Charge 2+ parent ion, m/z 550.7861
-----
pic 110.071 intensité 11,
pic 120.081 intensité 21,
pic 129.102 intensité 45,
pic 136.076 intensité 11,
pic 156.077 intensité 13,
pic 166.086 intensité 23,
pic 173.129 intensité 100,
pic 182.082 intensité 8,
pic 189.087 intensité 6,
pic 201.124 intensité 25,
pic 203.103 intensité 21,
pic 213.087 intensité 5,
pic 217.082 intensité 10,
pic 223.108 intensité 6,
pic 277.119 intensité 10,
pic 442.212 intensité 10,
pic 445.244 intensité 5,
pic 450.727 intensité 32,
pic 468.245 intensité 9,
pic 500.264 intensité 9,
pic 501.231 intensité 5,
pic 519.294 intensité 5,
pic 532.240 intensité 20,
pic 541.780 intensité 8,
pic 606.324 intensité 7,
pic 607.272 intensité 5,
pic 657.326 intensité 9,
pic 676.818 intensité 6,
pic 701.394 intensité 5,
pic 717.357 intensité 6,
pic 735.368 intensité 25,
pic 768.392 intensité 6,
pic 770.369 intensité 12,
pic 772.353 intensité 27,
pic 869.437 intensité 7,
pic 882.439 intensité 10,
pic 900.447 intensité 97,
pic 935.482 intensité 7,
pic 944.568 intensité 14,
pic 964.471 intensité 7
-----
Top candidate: TVKDKFSEF (99%)
Molecular formula: C51H77N11O16 | Monoisotopic mass: 1099.5550 Da | Error: +2.4 ppm | Share of listed intensity explained: 63% | Cleavages seen: 5 of 8 | From protein: Apolipoprotein C-III (APOC3, P02656) | Protein positions: 76-84 | Taxon: Homo sapiens | Observed mass: 1099.558 Da
Fragment matches:
y1 166.086
y5 657.326
y6 772.353
y7 900.447
y7²⁺ 450.727
y8²⁺ 500.264
b2 201.124
b8 935.482
b8²⁺ 468.245
y2-H2O 277.119
y7-H2O 882.439
y7-NH3²⁺ 442.212
b6-H2O 701.394
a2 173.129
parent-H2O²⁺ 541.780
int(SE-CO) 189.087
int(SE) 217.082
int(KDKF) 519.294
imm F 120.081

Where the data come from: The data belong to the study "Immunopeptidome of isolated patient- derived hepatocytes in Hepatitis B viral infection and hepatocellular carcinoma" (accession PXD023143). Sample source (organism): Homo sapiens. Recorded for this sample: extract: HLA-I bound peptides (immunoprecipitation). Peptides analyzed as is, no protease digest. Instrument: Orbitrap Fusion Lumos, HCD.